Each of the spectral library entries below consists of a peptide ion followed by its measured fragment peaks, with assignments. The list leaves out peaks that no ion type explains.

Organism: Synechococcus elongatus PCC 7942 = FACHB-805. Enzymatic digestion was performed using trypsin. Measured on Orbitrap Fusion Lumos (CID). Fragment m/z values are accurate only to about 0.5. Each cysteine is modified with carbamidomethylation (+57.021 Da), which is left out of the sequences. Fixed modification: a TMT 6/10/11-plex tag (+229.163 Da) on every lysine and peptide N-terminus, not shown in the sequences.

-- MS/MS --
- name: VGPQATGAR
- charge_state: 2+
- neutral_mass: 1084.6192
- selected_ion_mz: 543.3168
m/z          intensity    Ion
======================================
286.2        102          y3-17
301.2        309          a1
329.2        408          b1
386.3        208          b2
404.3        73           y4
475.3        91           y5
534.5        413          precursor-18(2+)
611.4        217          b4
682.3        157          b5 or y7-18
700.5        248          y7
757.4        1000         y8
758.4        389          y8 M+1
783.4        187          b6
784.6        76           b6 M+1
840.5        102          b7
911.5        216          b8
912.4        125          b8 M+1
ID confidence: 99%

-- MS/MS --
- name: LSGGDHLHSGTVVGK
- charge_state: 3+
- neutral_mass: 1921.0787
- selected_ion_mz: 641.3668
m/z          intensity    Ion
======================================
376.3        98           y1
398.8        217          b6(2+)
433.3        669          y2
434.3        108          y2 M+1
498.4        366          y13(3+) or y8-18(2+)
507.5        481          y8(2+)
523.9        580          b8(2+)
532.4        1000         y3
533.4        245          y3 M+1
558.4        228          b9-18(2+)
567.4        406          b9(2+)
596.0        229          b10(2+)
631.5        441          y4
632.6        576          y10(2+)
635.4        155          precursor-18(3+)
659.3        610          b5
660.3        234          b5 M+1
696.0        529          b12(2+)
732.5        99           y5
736.6        99           b13-18(2+)
745.6        648          b13(2+)
789.5        378          y6
796.5        226          b6
797.5        102          b6 M+1
858.5        120          y7-18
876.5        475          y7
877.5        177          y7 M+1
909.4        485          b7
910.5        214          b7 M+1
ID confidence: 99%